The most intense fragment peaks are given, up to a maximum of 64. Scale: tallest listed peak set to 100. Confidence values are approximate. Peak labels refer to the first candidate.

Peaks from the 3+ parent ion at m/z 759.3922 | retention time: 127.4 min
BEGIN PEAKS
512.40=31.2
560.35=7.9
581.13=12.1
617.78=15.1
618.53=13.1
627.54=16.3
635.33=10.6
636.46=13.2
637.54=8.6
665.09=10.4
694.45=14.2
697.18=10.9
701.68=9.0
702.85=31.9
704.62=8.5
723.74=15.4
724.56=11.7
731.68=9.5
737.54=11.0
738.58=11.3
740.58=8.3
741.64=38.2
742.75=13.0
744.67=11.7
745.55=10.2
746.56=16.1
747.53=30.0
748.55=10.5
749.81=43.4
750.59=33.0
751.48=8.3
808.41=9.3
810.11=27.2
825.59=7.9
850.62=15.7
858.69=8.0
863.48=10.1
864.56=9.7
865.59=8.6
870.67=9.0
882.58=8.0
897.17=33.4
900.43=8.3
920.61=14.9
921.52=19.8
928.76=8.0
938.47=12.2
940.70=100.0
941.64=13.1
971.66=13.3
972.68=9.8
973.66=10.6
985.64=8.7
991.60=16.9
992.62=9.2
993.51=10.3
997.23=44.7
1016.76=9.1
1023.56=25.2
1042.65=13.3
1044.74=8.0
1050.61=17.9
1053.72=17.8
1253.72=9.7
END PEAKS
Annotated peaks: 1023.56 is y8; 512.40 is y8++; 617.78 is y10++ +PN; 810.11 is y13++ +IRD; 897.17 is y14++ +C(pam); 940.70 is y15++ +S; 997.23 is y16++ +L; 1053.72 is y17++ +L; 702.85 is y17+++; 1042.65 is b9; 1253.72 is b11 +PN; 560.35 is y9-H2O++; 627.54 is b11++ or y15+++
Candidates:
* GLLLSC(pam)IRDPNPC(cam)VFFEPK (weak)
Measured neutral mass: 2275.155 Da

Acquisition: Organism(s): Magallana gigas. Sample details: material: gill mitochondria; extract: phosphoprotein-enriched mitochondrial proteins. For digestion, trypsin was used. How were the ions fragmented? By CID. Fragment m/z values are accurate only to about 0.5.